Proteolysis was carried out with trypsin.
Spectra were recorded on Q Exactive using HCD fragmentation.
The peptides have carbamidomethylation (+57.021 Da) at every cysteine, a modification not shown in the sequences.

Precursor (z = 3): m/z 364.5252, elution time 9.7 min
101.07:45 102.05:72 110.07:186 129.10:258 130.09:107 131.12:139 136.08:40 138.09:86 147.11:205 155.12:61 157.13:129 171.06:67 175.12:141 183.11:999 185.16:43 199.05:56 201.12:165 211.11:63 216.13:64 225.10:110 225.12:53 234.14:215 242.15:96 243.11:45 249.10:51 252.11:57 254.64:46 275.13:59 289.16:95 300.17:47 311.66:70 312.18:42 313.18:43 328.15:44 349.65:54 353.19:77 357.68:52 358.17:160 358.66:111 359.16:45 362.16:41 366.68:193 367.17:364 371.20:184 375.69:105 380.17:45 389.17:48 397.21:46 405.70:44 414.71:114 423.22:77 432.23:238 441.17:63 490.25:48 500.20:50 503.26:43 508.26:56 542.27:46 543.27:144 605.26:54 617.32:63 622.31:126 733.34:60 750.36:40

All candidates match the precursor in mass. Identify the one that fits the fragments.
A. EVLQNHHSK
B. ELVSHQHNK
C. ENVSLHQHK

Best fit: A
Count the b and y ions that match: 10 for A, 3 for B and 2 for C.

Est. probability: 0.99
Ions assigned: {"147.11": "y1+", "234.14": "y2+", "371.20": "y3+", "508.26": "y4+", "254.64": "y4++", "622.31": "y5+", "311.66": "y5++", "750.36": "y6+", "375.69": "y6++", "432.23": "y7++", "129.10": "y1-H2O+", "130.09": "y1-NH3+", "216.13": "y2-H2O+", "353.19": "y3-H2O+", "490.25": "y4-H2O+", "733.34": "y6-NH3+", "366.68": "y6-H2O++", "367.17": "y6-NH3++", "423.22": "y7-H2O++", "211.11": "b2-H2O+", "102.05": "a1+", "201.12": "a2+", "225.10": "internal HS", "242.15": "internal LQ", "243.11": "internal QN", "252.11": "internal NH", "275.13": "internal HH", "362.16": "internal HHS", "380.17": "internal QNH", "389.17": "internal NHH", "101.07": "immonium Q", "110.07": "immonium H"}